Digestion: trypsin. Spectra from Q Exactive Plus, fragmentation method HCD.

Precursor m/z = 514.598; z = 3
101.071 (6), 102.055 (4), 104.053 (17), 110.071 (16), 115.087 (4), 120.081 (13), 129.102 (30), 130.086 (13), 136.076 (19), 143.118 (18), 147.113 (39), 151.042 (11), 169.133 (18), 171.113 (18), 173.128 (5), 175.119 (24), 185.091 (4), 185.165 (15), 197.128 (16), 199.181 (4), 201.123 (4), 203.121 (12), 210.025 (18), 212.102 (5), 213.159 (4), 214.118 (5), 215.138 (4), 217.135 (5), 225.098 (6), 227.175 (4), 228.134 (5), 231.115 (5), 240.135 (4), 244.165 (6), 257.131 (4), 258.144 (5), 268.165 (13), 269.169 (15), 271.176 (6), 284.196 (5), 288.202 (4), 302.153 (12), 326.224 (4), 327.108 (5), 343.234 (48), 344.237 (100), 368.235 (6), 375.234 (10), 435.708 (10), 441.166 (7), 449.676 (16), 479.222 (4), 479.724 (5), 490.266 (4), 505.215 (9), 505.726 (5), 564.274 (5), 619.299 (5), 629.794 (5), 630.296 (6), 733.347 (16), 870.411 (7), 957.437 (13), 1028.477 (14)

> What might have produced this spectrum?
IGIMVASHNEDTVR - 0.99

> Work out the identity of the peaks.
- 102.055: Imm-E
- 104.053: Imm-M
- 110.071: Imm-H
- 143.118: a2
- 171.113: b2
- 175.119: y1
- 240.135: internal VAS-H2O
- 258.144: internal VAS
- 284.196: b3
- 302.153: internal GIM
- 375.234: y3
- 435.708: y7²⁺
- 479.222: y8²⁺
- 479.724: y8²⁺+i
- 490.266: y4
- 564.274: y10²⁺
- 619.299: y5
- 629.794: y11²⁺
- 630.296: y11²⁺+i
- 733.347: y6
- 870.411: y7
- 957.437: y8
- 1028.477: y9